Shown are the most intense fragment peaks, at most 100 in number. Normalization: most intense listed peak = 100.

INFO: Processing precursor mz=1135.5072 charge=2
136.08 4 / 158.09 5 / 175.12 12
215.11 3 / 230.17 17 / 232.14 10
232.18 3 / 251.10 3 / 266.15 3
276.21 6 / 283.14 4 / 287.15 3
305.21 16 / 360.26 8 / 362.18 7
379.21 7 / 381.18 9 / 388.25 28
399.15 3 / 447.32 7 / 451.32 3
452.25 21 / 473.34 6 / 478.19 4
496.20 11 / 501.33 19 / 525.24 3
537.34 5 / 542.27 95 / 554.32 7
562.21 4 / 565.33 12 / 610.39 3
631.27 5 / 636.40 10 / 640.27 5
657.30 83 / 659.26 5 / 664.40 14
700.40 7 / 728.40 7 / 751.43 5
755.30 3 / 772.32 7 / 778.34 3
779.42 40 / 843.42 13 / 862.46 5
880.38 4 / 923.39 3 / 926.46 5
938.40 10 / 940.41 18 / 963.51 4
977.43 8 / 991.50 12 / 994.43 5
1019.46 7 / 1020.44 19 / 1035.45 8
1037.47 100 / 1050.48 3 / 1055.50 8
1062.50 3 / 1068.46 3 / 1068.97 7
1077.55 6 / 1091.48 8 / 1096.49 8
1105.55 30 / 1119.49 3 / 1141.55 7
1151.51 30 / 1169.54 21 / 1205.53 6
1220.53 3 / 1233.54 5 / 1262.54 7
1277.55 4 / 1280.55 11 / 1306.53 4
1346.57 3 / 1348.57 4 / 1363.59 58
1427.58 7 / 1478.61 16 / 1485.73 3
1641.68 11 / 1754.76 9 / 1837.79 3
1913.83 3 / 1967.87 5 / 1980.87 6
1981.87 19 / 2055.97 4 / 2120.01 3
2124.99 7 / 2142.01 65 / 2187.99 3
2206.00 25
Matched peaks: y1 (175.12), y2 (232.14), y3 (379.21), y4 (542.27), y5 (657.30), y6 (772.32), y8 (940.41), y9 (1037.47), y10 (1151.51), y11 (1280.55), y12 (1427.58), b1 (452.25), b2 (565.33), b3 (728.40), b4 (843.42), b6 (1119.49), b7 (1233.54), y1-NH3 (158.09), y2-NH3 (215.11), y3-NH3 (362.18), y4-NH3 (525.24), y5-NH3 (640.27), y6-NH3 (755.30), y8-NH3 (923.39), y9-H2O (1019.46), y9-NH3 (1020.44), y11-H2O (1262.54), y12-CH4SO (1363.59), y13-CH4SO (1478.61), y14-CH4SO (1641.68), y15-CH4SO (1754.76), b2-CH4SO (501.33), b3-CH4SO (664.40), b4-CH4SO (779.42), b5-CH4SO (926.46), b6-CH4SO (1055.50), b7-CH4SO (1169.54), a2 (537.34), a3 (700.40), PPA internal (266.15), PPAD internal (381.18), PADD internal (399.15), PPADD internal (496.20), PADDY internal (562.21), PPADDY internal (659.26), immonium Y (136.08), whole tag (305.21)
Best match: (tmtpro)-M(ox)LYDM(ox)ENPPADDYFGR, probability 0.99
Molecular formula: C93[13C]7H145N21[15N]2O33S2
Theoretical neutral mass: 2268.9992 Da
Mass error: +0.3 ppm
Share of listed intensity explained: 64%
Protein match: Lipoma-preferred partner homolog (Lpp, Q8BFW7)
Protein positions: 401-416
Observed mass: 2269.000 Da
Residues whose order the peaks leave open: P9-A10

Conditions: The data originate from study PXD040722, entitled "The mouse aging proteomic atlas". The sample was sourced from Mus musculus. Sample conditions: strain: C57BL/6J; genotype: wild type; mixed in run: ages 6, 15, 24 and 30 months. Proteins were proteolysed with trypsin. Mass spectrometer used: Orbitrap Fusion Lumos.